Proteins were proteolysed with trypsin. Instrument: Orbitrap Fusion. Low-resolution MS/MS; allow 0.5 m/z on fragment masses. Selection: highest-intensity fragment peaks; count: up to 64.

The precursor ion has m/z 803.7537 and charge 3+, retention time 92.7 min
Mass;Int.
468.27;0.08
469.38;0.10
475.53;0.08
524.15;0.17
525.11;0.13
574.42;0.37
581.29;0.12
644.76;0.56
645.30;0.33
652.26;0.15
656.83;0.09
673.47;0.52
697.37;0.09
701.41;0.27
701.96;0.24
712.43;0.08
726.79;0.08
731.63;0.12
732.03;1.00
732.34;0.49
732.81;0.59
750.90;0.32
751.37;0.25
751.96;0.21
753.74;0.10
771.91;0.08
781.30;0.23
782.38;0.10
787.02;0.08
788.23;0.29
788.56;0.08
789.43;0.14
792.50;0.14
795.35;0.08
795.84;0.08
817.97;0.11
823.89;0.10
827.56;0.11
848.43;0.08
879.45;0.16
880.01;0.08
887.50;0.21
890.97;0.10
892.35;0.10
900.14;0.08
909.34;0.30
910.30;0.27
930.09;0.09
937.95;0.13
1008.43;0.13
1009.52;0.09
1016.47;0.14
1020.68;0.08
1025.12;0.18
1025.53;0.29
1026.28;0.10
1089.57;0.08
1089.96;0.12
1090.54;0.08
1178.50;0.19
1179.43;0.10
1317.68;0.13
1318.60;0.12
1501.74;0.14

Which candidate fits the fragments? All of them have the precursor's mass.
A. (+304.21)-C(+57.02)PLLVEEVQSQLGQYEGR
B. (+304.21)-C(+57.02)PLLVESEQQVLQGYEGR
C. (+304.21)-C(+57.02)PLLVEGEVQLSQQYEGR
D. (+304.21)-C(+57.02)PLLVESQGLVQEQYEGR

D fits best. Looking at matched b and y ions, we get 7 for A, 7 for B, 6 for C and 10 for D.

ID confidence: 0.99
Marked peaks: y4 524.15, b9^2+ 644.76, y5 652.26, y12^2+ 697.37, b10^2+ 701.41, b11^2+ 750.90, y6 781.30, y6 M+1 782.38, b13^2+ 879.45, b5 887.50, y7-NH3 892.35, y7 909.34, y8 1008.43, y8 M+1 1009.52, b6 1016.47, b15^2+ 1025.12, b16^2+ 1089.96, y10 1178.50, y10 M+1 1179.43